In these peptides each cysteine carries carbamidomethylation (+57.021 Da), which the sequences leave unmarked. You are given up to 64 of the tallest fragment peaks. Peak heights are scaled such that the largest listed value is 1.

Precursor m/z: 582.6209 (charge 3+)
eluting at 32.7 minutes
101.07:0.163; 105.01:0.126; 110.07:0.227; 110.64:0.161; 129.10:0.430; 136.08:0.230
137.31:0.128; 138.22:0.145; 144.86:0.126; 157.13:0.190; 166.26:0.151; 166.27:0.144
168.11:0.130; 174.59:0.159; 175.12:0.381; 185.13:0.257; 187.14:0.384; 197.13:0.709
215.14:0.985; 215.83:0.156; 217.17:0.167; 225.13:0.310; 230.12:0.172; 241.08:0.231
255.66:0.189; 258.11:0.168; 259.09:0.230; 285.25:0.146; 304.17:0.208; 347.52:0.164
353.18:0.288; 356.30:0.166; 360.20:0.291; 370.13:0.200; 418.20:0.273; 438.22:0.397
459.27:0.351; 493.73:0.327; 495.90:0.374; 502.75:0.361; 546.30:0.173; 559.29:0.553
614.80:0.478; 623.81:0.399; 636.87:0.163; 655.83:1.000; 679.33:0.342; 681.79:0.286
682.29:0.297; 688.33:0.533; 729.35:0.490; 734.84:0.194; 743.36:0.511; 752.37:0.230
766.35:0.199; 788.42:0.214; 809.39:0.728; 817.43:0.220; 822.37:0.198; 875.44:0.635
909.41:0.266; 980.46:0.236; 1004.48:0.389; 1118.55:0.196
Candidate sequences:
  ELQEELESNQKNER (prob. 99%)
Monoisotopic mass: 1744.8228 Da; Precursor error: +10.4 ppm; Explained intensity: 45%; Cleavages seen: 9 of 13; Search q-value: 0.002; Observed mass: 1744.841 Da; Stretches of unproven order: E1-Q3, S8-Q10
Peak labels: b11-H2O++ (655.83), a2 (215.14), y7 (875.44), y9++ (559.29), y11++ (688.33), y12-H2O++ (743.36), y10-H2O++ (614.80), y10++ (623.81), y7++ (438.22), y8 (1004.48), y1 (175.12), y8++ (502.75), y11-H2O++ (679.33), y8-H2O++ (493.73), b2-H2O (225.13), b3-H2O (353.18), y3 (418.20), y2 (304.17), y4 (546.30), immonium Q (101.07)

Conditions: The proteins were cleaved with trypsin. MS2 spectra: HCD, acquired on Orbitrap Fusion Lumos.